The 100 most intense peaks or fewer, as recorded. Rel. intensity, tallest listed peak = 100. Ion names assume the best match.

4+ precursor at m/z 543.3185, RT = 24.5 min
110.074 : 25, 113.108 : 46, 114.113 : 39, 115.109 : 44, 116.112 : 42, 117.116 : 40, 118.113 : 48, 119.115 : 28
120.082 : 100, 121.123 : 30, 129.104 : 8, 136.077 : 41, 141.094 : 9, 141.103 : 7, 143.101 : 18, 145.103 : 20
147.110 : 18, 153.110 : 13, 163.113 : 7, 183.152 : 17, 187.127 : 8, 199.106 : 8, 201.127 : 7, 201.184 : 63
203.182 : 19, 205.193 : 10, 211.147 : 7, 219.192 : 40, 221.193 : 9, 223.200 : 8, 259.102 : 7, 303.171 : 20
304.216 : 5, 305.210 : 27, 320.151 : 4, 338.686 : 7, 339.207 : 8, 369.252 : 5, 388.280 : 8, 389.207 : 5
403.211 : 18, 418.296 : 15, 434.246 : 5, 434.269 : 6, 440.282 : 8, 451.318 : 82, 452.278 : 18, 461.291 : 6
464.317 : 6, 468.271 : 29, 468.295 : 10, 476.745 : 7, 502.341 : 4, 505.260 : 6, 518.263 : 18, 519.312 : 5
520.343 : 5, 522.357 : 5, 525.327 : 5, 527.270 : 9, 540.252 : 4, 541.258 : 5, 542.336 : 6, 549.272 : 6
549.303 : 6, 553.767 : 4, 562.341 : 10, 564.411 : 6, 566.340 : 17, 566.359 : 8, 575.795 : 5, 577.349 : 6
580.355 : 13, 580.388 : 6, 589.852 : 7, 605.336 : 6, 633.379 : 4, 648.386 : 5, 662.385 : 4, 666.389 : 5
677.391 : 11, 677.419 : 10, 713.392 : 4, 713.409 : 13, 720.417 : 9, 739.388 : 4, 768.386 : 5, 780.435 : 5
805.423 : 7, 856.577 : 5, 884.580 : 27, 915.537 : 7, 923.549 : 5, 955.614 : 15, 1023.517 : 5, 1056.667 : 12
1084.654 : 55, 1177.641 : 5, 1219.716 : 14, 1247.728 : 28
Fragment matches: 113.108: tag reporter, 114.113: tag reporter, 115.109: tag reporter, 116.112: tag reporter, 117.116: tag reporter, 118.113: tag reporter, 119.115: tag reporter, 121.123: tag reporter, 136.077: immonium Y, 305.210: tag ion, 451.318: y1, 452.278: b1, 566.340: y2, 713.409: y3, 720.417: b7-H2O^2, 856.577: a2, 884.580: b2, 923.549: y5, 955.614: b3, 1056.667: a4, 1084.654: b4, 1219.716: a5, 1247.728: b5
Ranking:
- [iTRAQ8plex]-FK[iTRAQ8plex]AEYPIFDK[iTRAQ8plex] 99%
Molecular formula: C83[13C]21H160N21[15N]3O25 | Theoretical neutral mass: 2169.2602 Da | Mass error: -7.0 ppm | Intensity explained: 45% | Cleavages seen: 8 of 9 | Neutral mass: 2169.245 Da

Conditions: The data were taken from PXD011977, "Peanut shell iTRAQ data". The sample is from Arachis hypogaea. The proteins underwent trypsin digestion. The mass spectrometer was TripleTOF 5600.